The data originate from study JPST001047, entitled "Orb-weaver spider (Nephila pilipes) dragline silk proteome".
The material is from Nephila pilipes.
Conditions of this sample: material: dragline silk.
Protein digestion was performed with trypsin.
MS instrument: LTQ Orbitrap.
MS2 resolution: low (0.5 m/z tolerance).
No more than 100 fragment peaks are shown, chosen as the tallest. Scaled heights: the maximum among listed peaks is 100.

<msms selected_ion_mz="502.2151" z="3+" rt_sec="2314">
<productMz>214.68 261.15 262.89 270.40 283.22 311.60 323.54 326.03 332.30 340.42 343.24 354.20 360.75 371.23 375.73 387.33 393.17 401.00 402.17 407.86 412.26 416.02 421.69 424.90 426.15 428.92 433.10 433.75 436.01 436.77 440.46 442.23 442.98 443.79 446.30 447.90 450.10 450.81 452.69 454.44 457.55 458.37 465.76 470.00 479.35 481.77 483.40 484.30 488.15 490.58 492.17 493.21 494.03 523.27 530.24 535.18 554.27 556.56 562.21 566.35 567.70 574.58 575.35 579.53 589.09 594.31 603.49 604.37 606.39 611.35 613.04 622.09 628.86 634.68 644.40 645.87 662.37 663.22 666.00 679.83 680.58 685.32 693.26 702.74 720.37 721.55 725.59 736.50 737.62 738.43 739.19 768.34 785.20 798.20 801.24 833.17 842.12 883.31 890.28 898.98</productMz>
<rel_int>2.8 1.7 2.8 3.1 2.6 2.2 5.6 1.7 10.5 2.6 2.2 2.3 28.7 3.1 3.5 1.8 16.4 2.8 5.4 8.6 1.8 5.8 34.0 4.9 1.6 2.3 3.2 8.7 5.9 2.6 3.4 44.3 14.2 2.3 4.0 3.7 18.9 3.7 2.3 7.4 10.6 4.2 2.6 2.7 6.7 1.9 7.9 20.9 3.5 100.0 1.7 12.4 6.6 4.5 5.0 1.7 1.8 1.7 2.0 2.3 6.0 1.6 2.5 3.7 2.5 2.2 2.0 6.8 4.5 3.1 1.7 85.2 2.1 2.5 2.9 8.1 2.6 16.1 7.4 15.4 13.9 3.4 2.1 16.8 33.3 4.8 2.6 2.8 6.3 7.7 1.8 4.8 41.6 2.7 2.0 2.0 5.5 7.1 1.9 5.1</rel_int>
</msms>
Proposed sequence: C(cam)QSFVYGGC(cam)QGNK
Confidence: very strong
Elemental formula: C62H93N19O21S2
Calculated monoisotopic mass: 1503.6235 Da
Assignments: 622.09 (b5); 442.23 (y8^2); 785.20 (b6); 421.69 (b7^2); 720.37 (y7); 360.75 (y7^2); 450.10 (b8^2); 393.17 (b6^2); 663.22 (y6); 679.83 (b12^2); 332.30 (y6^2); 883.31 (y8); 721.55 (y7 iso1); 523.27 (b4); 446.30 (y4)